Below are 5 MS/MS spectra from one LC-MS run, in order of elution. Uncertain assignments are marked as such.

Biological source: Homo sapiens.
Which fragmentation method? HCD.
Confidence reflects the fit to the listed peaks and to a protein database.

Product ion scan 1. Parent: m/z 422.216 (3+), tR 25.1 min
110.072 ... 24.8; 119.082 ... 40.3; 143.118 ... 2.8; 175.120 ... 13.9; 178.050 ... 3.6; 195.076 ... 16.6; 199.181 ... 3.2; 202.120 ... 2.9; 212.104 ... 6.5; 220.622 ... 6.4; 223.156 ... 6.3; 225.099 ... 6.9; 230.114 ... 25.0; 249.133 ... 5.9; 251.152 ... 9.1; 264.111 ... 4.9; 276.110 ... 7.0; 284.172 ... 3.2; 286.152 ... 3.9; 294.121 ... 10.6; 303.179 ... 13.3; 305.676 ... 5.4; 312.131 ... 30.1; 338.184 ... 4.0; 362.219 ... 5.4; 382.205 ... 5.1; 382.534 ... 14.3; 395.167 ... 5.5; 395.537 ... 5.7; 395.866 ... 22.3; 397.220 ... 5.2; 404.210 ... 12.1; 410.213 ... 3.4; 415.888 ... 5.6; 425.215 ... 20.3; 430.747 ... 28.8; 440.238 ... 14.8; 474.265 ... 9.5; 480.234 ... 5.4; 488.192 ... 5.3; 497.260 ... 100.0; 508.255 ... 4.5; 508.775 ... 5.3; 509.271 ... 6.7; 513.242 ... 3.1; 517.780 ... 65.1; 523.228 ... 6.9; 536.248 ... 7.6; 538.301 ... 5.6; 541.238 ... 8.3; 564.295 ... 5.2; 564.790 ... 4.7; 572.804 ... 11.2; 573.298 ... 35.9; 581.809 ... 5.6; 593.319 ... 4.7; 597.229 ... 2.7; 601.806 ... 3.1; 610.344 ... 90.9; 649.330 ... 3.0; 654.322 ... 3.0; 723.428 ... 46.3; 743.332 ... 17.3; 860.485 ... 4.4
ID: TQSSHLIGHQR via the M+1 peak
Conf.: fairly high, 90%
Matched peaks: 110.07 [Imm-H], 175.12 [y1], 202.12 [a2], 212.10 [b2-H2O], 220.62 [y3++], 223.16 [internal HL-CO], 225.10 [internal SH], 230.11 [b2], 249.13 [y4++], 251.15 [internal HL], 286.15 [y2-NH3], 294.12 [internal SSH-H2O], 303.18 [y2], 305.68 [y5++], 312.13 [internal SSH], 338.18 [internal SHL], 362.22 [y6++], 404.21 [b8-NH3++], 415.89 [precursor-H2O+++], 425.22 [internal SSHL], 430.75 [y7++], 440.24 [y3], 474.27 [y8++], 480.23 [y4-NH3], 497.26 [y4], 508.78 [y9-H2O++], 509.27 [y9-NH3++], 513.24 [a5], 517.78 [y9++], 523.23 [b5-H2O], 541.24 [b5], 572.80 [y10-H2O++], 573.30 [y10-NH3++], 581.81 [y10++], 593.32 [y5-NH3], 610.34 [y5], 654.32 [b6], 723.43 [y6], 860.49 [y7]

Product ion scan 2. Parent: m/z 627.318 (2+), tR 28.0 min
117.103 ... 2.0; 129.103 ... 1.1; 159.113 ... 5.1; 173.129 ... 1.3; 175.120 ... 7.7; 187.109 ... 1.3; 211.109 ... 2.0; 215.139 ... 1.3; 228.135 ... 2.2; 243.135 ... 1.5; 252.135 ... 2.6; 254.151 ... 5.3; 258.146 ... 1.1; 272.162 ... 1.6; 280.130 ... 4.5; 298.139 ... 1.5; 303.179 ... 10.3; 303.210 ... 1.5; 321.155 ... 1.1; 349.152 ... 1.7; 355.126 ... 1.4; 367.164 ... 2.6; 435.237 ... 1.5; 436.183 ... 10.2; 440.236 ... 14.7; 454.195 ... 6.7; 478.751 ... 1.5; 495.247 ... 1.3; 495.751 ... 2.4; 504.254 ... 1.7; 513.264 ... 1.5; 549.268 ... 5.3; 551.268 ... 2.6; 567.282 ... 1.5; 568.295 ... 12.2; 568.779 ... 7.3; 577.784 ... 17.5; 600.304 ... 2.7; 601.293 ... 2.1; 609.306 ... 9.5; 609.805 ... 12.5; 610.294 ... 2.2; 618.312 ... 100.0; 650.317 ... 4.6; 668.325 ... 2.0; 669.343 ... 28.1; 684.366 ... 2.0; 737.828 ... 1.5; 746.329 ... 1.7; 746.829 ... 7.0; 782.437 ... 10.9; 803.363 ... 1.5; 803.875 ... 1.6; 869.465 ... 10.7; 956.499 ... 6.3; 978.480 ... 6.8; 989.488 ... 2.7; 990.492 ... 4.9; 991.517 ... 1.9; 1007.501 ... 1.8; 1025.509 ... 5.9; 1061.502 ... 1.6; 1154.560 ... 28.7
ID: HC[Carbamidomethyl]SSLTKHQR
Conf.: medium, 80%
Matched peaks: 175.12 [y1], 303.18 [y2], 440.24 [y3], 618.31 [precursor-H2O++], 1061.50 [b9-H2O]

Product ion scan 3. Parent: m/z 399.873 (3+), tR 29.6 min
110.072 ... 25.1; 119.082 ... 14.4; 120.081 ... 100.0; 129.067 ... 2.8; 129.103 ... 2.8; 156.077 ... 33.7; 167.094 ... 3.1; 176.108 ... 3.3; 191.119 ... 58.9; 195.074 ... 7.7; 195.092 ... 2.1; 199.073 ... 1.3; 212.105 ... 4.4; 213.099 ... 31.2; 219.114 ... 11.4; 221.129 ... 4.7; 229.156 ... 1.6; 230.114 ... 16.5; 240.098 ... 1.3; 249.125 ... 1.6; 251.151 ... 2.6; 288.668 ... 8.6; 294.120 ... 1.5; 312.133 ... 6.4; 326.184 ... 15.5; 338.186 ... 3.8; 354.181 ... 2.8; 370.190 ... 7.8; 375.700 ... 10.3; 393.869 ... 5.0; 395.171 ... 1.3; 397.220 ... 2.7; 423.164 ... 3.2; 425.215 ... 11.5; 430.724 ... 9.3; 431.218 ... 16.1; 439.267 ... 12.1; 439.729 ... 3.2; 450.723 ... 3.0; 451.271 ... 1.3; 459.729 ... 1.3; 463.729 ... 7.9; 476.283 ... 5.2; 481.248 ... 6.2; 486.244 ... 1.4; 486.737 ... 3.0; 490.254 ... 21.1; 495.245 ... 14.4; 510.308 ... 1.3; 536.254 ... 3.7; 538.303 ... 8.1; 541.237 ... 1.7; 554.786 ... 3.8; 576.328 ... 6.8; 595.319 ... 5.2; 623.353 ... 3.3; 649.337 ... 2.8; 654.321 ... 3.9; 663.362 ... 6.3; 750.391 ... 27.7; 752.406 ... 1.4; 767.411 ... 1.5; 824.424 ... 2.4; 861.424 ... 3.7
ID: AFTQSSHLIGH
Conf.: high, 99%
Matched peaks: 110.07 [Imm-H], 120.08 [Imm-F], 156.08 [y1], 191.12 [a2], 212.11 [internal TQ-H2O], 213.10 [y2], 219.11 [b2], 221.13 [internal FT-CO], 230.11 [internal TQ], 249.13 [internal FT], 251.15 [internal HL], 288.67 [y5++], 294.12 [internal SSH-H2O], 312.13 [internal SSH], 326.18 [y3], 338.19 [internal SHL], 375.70 [y7++], 393.87 [precursor-H2O+++], 425.22 [internal SSHL], 430.72 [y8-H2O++], 431.22 [y8-NH3++], 439.27 [y4], 439.73 [y8++], 451.27 [internal SHLI], 481.25 [y9-H2O++], 490.25 [y9++], 554.79 [y10-H2O++], 576.33 [y5], 663.36 [y6], 750.39 [y7], 861.42 [y8-NH3]

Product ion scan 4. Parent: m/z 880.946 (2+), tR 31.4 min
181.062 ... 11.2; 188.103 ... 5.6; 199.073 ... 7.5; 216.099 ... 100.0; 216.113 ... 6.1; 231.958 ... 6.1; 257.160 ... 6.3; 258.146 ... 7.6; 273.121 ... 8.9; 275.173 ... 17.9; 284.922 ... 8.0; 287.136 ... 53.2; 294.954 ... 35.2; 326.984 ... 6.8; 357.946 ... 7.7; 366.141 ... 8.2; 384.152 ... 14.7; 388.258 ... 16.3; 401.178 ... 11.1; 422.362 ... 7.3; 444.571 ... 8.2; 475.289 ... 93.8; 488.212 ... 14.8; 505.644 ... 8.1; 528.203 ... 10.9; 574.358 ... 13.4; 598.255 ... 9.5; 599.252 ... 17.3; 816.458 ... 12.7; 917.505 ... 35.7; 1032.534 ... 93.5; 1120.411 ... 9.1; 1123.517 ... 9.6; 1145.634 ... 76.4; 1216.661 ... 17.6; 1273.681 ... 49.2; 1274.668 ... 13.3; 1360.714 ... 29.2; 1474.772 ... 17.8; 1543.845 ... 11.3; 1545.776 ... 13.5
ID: SQANSGALDTNQVSLQK
Conf.: high, 99%
Matched peaks: 188.10 [a2], 199.07 [b2-NH3], 216.10 [b2], 257.16 [y2-H2O], 258.15 [y2-NH3], 273.12 [internal ANS], 275.17 [y2], 287.14 [b3], 384.15 [b4-NH3], 388.26 [y3], 401.18 [b4], 475.29 [y4], 488.21 [b5], 528.20 [b6-NH3], 574.36 [y5], 598.26 [b7-H2O], 599.25 [b7-NH3], 816.46 [y7], 917.51 [y8], 1032.53 [y9], 1145.63 [y10], 1216.66 [y11], 1273.68 [y12], 1360.71 [y13], 1474.77 [y14], 1545.78 [y15]

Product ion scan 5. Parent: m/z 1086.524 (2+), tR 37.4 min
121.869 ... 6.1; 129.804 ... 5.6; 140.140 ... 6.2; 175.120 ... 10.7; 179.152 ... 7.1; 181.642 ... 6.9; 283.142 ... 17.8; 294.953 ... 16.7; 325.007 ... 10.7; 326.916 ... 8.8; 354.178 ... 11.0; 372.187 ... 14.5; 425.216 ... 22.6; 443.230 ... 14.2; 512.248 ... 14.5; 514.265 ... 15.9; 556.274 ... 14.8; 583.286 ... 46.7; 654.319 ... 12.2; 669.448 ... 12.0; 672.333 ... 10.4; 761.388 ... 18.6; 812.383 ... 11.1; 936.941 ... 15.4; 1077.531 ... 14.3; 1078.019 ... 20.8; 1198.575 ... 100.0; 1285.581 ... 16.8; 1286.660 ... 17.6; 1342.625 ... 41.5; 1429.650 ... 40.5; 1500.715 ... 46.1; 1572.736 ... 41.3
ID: AASAAAASAASGSPGPGEGSAGGEKR
Conf.: fairly high, 90%
Matched peaks: 175.12 [y1], 283.14 [b4-H2O], 354.18 [b5-H2O], 372.19 [b5], 425.22 [b6-H2O], 443.23 [b6], 514.27 [b7], 583.29 [b8-H2O], 654.32 [b9-H2O], 672.33 [b9], 761.39 [y8], 812.38 [b11-H2O], 1077.53 [precursor-H2O++], 1078.02 [precursor-NH3++], 1198.58 [y13], 1342.63 [y15], 1429.65 [y16], 1500.72 [y17]